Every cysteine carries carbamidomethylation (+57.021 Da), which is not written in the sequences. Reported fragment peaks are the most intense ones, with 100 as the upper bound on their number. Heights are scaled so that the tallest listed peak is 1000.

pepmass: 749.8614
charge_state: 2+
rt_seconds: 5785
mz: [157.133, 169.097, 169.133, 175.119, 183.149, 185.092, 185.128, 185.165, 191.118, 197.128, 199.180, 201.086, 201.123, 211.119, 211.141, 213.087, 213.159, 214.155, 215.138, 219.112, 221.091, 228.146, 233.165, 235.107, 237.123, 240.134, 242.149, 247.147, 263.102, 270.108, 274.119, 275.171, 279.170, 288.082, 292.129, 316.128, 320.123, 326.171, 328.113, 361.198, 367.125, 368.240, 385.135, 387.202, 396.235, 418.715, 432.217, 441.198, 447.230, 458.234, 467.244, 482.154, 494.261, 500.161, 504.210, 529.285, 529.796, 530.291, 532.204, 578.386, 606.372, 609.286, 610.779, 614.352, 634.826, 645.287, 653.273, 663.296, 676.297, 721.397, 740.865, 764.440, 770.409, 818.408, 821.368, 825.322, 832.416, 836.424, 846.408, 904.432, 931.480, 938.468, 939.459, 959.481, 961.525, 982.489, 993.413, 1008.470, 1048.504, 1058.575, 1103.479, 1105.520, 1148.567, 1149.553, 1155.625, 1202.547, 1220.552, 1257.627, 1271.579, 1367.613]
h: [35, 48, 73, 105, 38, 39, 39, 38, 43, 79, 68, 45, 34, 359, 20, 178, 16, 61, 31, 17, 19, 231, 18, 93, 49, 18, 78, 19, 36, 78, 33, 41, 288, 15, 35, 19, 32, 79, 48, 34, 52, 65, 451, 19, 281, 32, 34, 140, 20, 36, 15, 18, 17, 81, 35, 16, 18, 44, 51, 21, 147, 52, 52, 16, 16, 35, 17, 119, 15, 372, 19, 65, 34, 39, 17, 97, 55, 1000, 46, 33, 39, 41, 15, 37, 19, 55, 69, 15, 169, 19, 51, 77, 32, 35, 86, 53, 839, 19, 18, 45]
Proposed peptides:
#1 ARPAPLDDPDGDFL - near certain
Modifications: none
Molecular formula: C66H99N17O23
Calculated mass: 1497.7100 Da
Precursor mass error: -1.2 ppm
Matched intensity: 71%
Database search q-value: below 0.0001
Source protein: Cytochrome c biogenesis ATP-binding export protein CcmA (ccmA, Q5LR15)
Taxon: Ruegeria pomeroyi
Peak labels: {"PA internal": 169.097, "DP-CO internal": 185.092, "b2-NH3": 211.119, "DP internal": 213.087, "b2": 228.146, "DF-CO internal": 235.107, "DF internal": 263.102, "PDG internal": 270.108, "y2": 279.170, "DGD internal": 288.082, "GDF internal": 320.123, "PLD internal": 326.171, "DDP internal": 328.113, "b7++": 361.198, "a4": 368.240, "DPDG internal": 385.135, "b4": 396.235, "b8++": 418.715, "PLDD internal": 441.198, "b9-H2O++": 458.234, "b9++": 467.244, "PAPLD internal": 494.261, "PDGDF internal": 532.204, "b6": 606.372, "PAPLDD internal": 609.286, "b12++": 610.779, "y6-H2O": 645.287, "PLDDPD internal": 653.273, "y6": 663.296, "b7": 721.397, "b8-H2O": 818.408, "b8": 836.424, "b10": 1048.504, "y10": 1103.479, "b11": 1105.520, "b12-H2O": 1202.547, "b12": 1220.552, "y12": 1271.579, "b13": 1367.613}

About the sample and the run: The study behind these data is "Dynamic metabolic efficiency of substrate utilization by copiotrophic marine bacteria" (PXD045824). Organisms in this study: Alteromonas macleodii and Ruegeria pomeroyi DSS-3. Sample conditions: strain: DSS-3; material: cells; medium: acetate. The proteins underwent trypsin digestion. What were the spectra measured on? Orbitrap Fusion.